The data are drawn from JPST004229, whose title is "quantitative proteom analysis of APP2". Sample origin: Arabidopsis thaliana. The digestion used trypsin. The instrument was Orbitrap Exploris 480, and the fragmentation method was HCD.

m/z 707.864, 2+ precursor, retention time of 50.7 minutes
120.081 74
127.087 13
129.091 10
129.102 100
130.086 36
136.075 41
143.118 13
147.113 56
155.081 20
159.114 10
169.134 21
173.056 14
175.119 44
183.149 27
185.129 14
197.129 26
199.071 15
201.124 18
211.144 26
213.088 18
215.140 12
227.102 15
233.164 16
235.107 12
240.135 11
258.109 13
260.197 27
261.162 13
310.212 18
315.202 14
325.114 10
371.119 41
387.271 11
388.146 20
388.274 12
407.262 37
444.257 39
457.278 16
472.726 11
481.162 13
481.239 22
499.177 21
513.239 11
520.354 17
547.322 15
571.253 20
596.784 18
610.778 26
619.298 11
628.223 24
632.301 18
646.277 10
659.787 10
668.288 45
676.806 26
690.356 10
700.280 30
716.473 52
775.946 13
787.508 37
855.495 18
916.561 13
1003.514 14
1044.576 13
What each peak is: 147.113 y1 +K, 260.197 y2 +L, 407.262 y3 +F, 520.354 y4 +I, 716.473 y6 +PV, 787.508 y7 +A, 916.561 y8 +E, 199.071 b2 +(pyro)-QS, 371.119 b4 +GD, 499.177 b5 +Q, 628.223 b6 +E, 129.102 y1-H2O, 130.086 y1-NH3, 481.162 b5-H2O, 310.212 internal-PVI, 388.146 internal-SGDQ, 457.278 internal-PVIF, 120.081 immonium F
Best hit: (pyro)-QSGDQEAPVIFLK (prob. 99%)
Calculated monoisotopic mass: 1413.7140 Da
Bonds covered: 9 of 12